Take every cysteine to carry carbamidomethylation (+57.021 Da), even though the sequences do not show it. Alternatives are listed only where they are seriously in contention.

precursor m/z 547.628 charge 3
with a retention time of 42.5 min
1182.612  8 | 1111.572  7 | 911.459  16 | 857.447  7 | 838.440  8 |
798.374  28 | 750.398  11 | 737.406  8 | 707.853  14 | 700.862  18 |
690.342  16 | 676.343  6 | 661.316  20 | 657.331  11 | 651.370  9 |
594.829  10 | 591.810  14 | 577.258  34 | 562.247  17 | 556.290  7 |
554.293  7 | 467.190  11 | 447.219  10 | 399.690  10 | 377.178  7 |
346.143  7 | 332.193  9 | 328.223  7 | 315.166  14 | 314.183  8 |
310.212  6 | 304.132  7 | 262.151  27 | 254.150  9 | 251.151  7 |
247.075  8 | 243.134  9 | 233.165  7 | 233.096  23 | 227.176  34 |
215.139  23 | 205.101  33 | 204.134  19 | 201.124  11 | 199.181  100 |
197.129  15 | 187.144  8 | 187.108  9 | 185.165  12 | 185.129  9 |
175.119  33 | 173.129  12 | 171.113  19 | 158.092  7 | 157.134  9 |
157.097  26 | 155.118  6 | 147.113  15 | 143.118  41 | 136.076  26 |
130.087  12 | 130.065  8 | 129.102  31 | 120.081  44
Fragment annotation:
147.113 y1+
204.134 y2+
332.193 y3+
447.219 y4+
562.247 y5+
661.316 y6+
798.374 y7+
399.690 y7++
911.459 y8+
1111.572 y10+
556.290 y10++
1182.612 y11+
591.810 y11++
657.331 y12++
707.853 y13++
227.176 b2+
328.223 b3+
129.102 y1-H2O+
130.087 y1-NH3+
187.108 y2-NH3+
314.183 y3-H2O+
315.166 y3-NH3+
310.212 b3-H2O+
199.181 a2+
304.132 internal-TMA
467.190 internal-HVDD
Hits:
1. LLTMASLLHVDDQGK (confidence 99%)
Cleavages seen: 12 of 14 | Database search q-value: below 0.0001 | From protein: Bisucaberin biosynthesis protein C (bibC, B6EP94) | Taxon: Aliivibrio salmonicida | Order not shown by the fragments: S6-L7

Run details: Sample from Aliivibrio salmonicida LFI1238. The sample: strain: LFI1238; medium: minimal medium with 1% beta-chitin as sole carbon source; time: mid-exponential phase. Proteolysis: trypsin. For these measurements the instrument was Q Exactive and fragmentation was done by HCD.